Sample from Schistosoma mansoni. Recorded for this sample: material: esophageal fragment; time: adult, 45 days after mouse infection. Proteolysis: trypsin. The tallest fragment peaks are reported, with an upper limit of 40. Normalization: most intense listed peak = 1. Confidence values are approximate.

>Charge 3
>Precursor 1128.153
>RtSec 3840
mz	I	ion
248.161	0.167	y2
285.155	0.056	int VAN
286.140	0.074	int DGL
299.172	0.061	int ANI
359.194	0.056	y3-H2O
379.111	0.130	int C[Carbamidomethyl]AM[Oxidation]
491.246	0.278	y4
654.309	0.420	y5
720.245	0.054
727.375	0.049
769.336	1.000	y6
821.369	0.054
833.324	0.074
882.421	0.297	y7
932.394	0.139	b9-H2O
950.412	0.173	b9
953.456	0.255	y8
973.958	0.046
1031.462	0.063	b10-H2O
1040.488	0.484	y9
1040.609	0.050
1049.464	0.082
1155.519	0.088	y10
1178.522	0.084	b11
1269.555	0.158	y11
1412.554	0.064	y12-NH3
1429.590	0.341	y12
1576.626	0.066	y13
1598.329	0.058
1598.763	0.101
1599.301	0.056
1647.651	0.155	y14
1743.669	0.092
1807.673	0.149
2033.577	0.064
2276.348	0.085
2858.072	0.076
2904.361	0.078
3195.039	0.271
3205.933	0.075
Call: VESGEYDGLVEVANIC[Carbamidomethyl]AM[Oxidation]C[Carbamidomethyl]NDSAIDYNETK, probability 99%
PTMs: carbamidomethylation on C16, oxidation on M18 and carbamidomethylation on C19; Chemical formula: C139H216N36O56S3; Theoretical neutral mass: 3381.4323 Da; Bond coverage: 14 of 29; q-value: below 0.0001; Neutral mass: 3381.437 Da